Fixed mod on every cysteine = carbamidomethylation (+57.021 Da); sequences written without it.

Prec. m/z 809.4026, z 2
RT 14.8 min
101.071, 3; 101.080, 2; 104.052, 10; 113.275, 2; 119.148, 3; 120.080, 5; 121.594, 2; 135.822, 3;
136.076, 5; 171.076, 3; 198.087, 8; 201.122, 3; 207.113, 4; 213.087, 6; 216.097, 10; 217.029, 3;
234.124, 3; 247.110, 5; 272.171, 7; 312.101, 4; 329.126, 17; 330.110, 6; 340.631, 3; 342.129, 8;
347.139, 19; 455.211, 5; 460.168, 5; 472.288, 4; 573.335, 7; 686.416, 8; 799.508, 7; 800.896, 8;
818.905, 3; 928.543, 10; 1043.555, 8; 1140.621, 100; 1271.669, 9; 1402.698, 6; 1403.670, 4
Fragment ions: 272.171 [y_2 +PR], 472.288 [y_4 +SL], 573.335 [y_5 +T], 686.416 [y_6 +L], 799.508 [y_7 +L], 928.543 [y_8 +E], 1043.555 [y_9 +D], 1140.621 [y_10 +P], 1271.669 [y_11 +M], 1402.698 [y_12 +M], 216.097 [b_2 +QS], 347.139 [b_3 +M], 198.087 [b_2-H2O], 329.126 [b_3-H2O], 330.110 [b_3-NH3], 460.168 [b_4-H2O], 101.071 [a_1], 800.896 [p-NH3^2], 201.122 [internal SL], 213.087 [internal PD], 342.129 [internal PDE], 455.211 [internal PDEL], 104.052 [immonium M]
Putative peptide: QSMMPDELLTSLPR, probability 0.99
PTMs: none
Matched intensity: 84%
Bonds covered: 10 of 13
Observed mass: 1616.791 Da
Order not shown by the fragments: Q1-S2, S11-L12, P13-R14

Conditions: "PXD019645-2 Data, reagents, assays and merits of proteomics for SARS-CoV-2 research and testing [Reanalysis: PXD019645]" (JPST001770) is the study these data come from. The protease here was trypsin. Analysis was carried out on Orbitrap Fusion Lumos.